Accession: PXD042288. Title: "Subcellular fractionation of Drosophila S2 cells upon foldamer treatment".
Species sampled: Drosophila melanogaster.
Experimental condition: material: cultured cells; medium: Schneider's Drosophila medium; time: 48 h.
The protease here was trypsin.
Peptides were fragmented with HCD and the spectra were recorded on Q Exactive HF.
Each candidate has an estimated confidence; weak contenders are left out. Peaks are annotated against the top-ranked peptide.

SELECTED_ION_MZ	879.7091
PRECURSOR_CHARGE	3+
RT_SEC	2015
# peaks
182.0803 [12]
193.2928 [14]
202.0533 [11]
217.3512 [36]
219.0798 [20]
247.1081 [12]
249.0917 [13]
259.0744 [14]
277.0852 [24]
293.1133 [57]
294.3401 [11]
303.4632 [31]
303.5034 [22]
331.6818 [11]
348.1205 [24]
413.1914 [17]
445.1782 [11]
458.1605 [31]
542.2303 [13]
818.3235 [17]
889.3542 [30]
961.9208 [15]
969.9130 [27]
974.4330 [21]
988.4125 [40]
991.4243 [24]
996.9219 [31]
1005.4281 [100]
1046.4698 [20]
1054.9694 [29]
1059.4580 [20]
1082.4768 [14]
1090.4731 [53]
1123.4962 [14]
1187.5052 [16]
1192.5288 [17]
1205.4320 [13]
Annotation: 182.0803 -> y1 +Y | 458.1605 -> y3 +M(+15.99)E | 413.1914 -> b3 +FQH | 542.2303 -> b4 +E | 818.3235 -> b6 +M(+15.99)E | 889.3542 -> b7 +A | 445.1782 -> b7++ | 988.4125 -> b8 +V | 1059.4580 -> b9 +A | 1187.5052 -> b10 +Q | 969.9130 -> b19++ | 1005.4281 -> b20++ +A | 1054.9694 -> b21++ +V | 1090.4731 -> b22++ +A | 293.1133 -> y2-H2O | 996.9219 -> b20-NH3++ | 1046.4698 -> b21-NH3++ | 219.0798 -> int. AM(+15.99) | 249.0917 -> int. EM(+15.99)-CO | 259.0744 -> int. EM(+15.99)-H2O | 277.0852 -> int. EM(+15.99) | 348.1205 -> int. M(+15.99)EA
Match: FQHEM(+15.99)EAVAQNGAGHNGSGAVAM(+15.99)EY (confidence 99%)
Mods: oxidation on M5 and oxidation on M23
Elemental formula: C109H161N33O40S2
Calculated monoisotopic mass: 2636.1020 Da
Precursor error: +1.3 ppm
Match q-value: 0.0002
From protein: Probable U2 small nuclear ribonucleoprotein A' (U2A, Q9V4Q8)
Residues: 241-265
Neutral mass: 2636.105 Da
Stretches of unproven order: F1-H3, M5-E6, N11-G19, M23-E24